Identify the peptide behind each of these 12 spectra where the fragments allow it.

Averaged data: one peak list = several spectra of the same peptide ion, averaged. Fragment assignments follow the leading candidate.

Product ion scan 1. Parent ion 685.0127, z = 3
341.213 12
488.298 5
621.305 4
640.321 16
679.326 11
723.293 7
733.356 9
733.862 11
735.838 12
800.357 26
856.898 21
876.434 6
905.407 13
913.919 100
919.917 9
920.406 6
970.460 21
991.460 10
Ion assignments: 488.30 (y4), 876.43 (y7), 991.46 (y8), 621.31 (y10²⁺), 735.84 (y12²⁺), 800.36 (y13²⁺), 856.90 (y14²⁺), 913.92 (y15²⁺), 970.46 (y16²⁺), 341.21 (b3), 905.41 (y15-NH3²⁺), 679.33 (precursor-NH3³⁺)
Sequences that fit: {"LLNLEDNHIDSWDEIVK": 0.99}

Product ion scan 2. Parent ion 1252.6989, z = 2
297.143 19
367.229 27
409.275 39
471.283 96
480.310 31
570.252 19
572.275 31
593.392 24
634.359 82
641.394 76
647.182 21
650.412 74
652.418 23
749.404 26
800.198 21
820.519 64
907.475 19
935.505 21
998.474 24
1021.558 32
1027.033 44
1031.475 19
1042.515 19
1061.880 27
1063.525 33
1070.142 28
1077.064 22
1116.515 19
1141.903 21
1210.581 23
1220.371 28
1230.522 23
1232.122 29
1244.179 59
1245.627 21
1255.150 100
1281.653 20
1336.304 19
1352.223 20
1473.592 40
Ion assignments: 471.28 (y4), 641.39 (y6), 409.28 (b4), 480.31 (b5), 593.39 (b6), 650.41 (b7), 820.52 (b9), 1244.18 (precursor-NH3²⁺), 367.23 (int. PVVA)
Sequences that fit: {"LPVVAIGGINAGNAGSVMELGLPNLK": 0.90}

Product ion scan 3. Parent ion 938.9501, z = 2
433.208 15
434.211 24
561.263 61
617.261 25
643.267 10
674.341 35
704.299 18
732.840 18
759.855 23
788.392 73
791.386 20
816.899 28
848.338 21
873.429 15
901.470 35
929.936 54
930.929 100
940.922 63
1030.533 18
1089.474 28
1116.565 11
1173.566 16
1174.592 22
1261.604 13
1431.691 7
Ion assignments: 433.21 (y4), 561.26 (y5), 674.34 (y6), 788.39 (y7), 901.47 (y8), 1116.57 (y11), 1173.57 (y12), 1431.69 (y15), 759.86 (y16²⁺), 873.43 (y18²⁺), 617.26 (b6), 704.30 (b7), 848.34 (b9), 1089.47 (b12), 929.94 (precursor-H2O²⁺)
Sequences that fit: {"MNLSGNSGSGAINIQGSNR": 0.99}

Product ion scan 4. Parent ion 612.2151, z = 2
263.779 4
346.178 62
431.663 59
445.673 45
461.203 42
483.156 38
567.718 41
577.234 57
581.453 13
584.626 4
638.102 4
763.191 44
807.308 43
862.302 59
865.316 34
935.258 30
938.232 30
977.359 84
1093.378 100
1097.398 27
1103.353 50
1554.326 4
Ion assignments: 346.18 (y4), 461.20 (y5), 862.30 (y10), 431.66 (y10²⁺), 977.36 (y11), 935.26 (b10)
Sequences that fit: {"MDDGGDGDDGGGR": 0.90}

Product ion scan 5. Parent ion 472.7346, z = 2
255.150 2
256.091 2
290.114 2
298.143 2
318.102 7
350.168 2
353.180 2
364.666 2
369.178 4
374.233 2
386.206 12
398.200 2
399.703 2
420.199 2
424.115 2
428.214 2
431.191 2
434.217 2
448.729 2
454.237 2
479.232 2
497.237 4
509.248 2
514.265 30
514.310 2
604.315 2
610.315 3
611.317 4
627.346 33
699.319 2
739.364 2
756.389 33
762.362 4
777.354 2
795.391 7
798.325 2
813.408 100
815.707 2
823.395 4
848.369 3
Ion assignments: 386.21 (y3), 514.27 (y4), 627.35 (y5), 756.39 (y6), 813.41 (y7), 318.10 (b3), 431.19 (b4), 369.18 (y3-NH3), 497.24 (y4-NH3), 610.32 (y5-NH3), 739.36 (y6-NH3), 795.39 (y7-H2O), 398.20 (y7-H2O²⁺), 290.11 (a3), 428.21 (int. GELQ)
Sequences that fit: {"MGELQNPR": 0.99}

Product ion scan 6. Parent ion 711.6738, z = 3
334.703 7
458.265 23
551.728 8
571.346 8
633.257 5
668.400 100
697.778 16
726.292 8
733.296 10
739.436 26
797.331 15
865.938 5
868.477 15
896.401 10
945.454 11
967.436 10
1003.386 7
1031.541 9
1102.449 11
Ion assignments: 458.27 (y4), 571.35 (y5), 668.40 (y6), 334.70 (y6²⁺), 739.44 (y7), 868.48 (y8), 1031.54 (y9), 945.45 (y16²⁺), 1003.39 (b8), 1102.45 (b9), 551.73 (b9²⁺), 633.26 (b10²⁺), 697.78 (b11²⁺), 733.30 (b12²⁺)
Sequences that fit: {"NEC(cam)IN(deam)HSFVYEAPLPVSR": 0.70, "N(deam)EC(cam)INHSFVYEAPLPVSR": 0.20}
The fragments leave the site open.

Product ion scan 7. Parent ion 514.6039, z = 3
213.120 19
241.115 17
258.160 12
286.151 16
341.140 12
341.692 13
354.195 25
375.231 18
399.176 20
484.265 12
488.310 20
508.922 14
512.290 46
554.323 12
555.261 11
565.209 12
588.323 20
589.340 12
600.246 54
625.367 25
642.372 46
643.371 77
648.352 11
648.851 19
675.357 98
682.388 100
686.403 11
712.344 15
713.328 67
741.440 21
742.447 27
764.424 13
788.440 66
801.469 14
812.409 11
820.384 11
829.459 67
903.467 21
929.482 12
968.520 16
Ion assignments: 375.23 (y3), 512.29 (y4), 625.37 (y5), 682.39 (y6), 341.69 (y6²⁺), 829.46 (y7), 399.18 (b3), 600.25 (b5), 713.33 (b6), 508.92 (precursor-NH3³⁺)
Sequences that fit: {"NHFSNLFGLHSLR": 0.99}

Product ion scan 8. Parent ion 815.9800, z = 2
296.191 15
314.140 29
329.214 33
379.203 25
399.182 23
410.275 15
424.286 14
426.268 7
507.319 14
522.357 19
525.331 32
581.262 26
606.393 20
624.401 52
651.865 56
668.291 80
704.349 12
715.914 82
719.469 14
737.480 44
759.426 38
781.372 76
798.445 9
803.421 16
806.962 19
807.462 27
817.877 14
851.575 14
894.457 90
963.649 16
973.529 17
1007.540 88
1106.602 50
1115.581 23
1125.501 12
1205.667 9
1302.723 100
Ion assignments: 379.20 (y3), 581.26 (y5), 668.29 (y6), 781.37 (y7), 894.46 (y8), 1007.54 (y9), 1106.60 (y10), 1205.67 (y11), 1302.72 (y12), 651.87 (y12²⁺), 715.91 (y13²⁺), 759.43 (y14²⁺), 329.21 (b3), 426.27 (b4), 525.33 (b5), 624.40 (b6), 737.48 (b7), 963.65 (b9), 507.32 (b5-H2O), 606.39 (b6-H2O), 719.47 (b7-H2O), 806.96 (precursor-H2O²⁺), 807.46 (precursor-NH3²⁺), 296.19 (int. PVV), 424.29 (int. KPVV), 522.36 (int. PVVLL)
Sequences that fit: {"LSKPVVLLISSDGFR": 0.99}

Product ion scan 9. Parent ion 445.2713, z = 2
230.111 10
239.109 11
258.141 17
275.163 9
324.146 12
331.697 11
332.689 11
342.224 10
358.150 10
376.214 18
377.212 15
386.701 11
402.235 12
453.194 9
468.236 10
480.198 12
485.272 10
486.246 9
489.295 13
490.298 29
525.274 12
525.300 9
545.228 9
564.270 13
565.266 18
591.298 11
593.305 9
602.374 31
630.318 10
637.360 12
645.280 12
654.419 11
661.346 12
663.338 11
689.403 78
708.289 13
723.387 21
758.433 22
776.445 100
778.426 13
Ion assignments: 275.16 (y2), 376.21 (y3), 489.30 (y4), 602.37 (y5), 689.40 (y6), 776.45 (y7), 258.14 (y2-NH3), 758.43 (y7-H2O), 230.11 (int. TQ)
Sequences that fit: {"LSSLITQK": 0.99}

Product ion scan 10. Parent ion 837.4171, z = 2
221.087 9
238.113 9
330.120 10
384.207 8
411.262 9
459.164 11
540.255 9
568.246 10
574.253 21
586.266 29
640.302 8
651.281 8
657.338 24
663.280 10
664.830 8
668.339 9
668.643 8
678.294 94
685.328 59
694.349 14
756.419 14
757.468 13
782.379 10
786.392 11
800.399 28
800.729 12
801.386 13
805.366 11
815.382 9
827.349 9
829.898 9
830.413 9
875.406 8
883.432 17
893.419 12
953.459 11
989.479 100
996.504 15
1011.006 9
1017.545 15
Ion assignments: 678.29 (y6), 989.48 (y9), 586.27 (b5), 685.33 (b6), 782.38 (b7), 883.43 (b8), 996.50 (b9), 875.41 (y8-NH3), 651.28 (y12-NH3²⁺), 568.25 (b5-H2O), 657.34 (a6), 330.12 (int. DDV), 459.16 (int. EDDV)
Sequences that fit: {"LLEDDVPTIPFDDGK": 0.90}

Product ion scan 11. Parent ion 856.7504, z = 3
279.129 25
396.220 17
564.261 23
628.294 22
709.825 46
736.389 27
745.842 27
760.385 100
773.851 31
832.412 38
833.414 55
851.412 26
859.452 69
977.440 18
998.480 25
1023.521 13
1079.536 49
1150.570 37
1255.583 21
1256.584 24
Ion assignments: 760.39 (y8), 859.45 (y9), 1079.54 (y11), 1150.57 (y12), 396.22 (b4), 736.39 (b8), 851.41 (b9), 998.48 (b10), 1255.58 (b12), 1256.58 (b12+i)
Sequences that fit: {"LPGQPSGVDFEQYAGYVTVDAAAGR": 0.85}

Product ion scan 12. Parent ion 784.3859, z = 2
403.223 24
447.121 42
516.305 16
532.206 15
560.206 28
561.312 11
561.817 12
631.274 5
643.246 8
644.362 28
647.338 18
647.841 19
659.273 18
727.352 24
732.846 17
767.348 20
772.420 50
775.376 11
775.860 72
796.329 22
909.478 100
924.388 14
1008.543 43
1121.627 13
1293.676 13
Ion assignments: 403.22 (y3), 516.31 (y4), 644.36 (y5), 772.42 (y6), 909.48 (y7), 1008.54 (y8), 1121.63 (y9), 561.31 (y9²⁺), 1293.68 (y11), 647.34 (y11²⁺), 727.35 (y12²⁺), 447.12 (b4), 560.21 (b5), 659.27 (b6), 796.33 (b7), 924.39 (b8), 532.21 (a5), 631.27 (a6), 775.38 (precursor-H2O²⁺), 775.86 (precursor-NH3²⁺), 561.82 (y9²⁺+i), 647.84 (y11²⁺+i)
Sequences that fit: {"NC(cam)GDIVHQQIVER": 0.99}

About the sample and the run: The analysed material came from Zea mays. Spectra were acquired by CID fragmentation.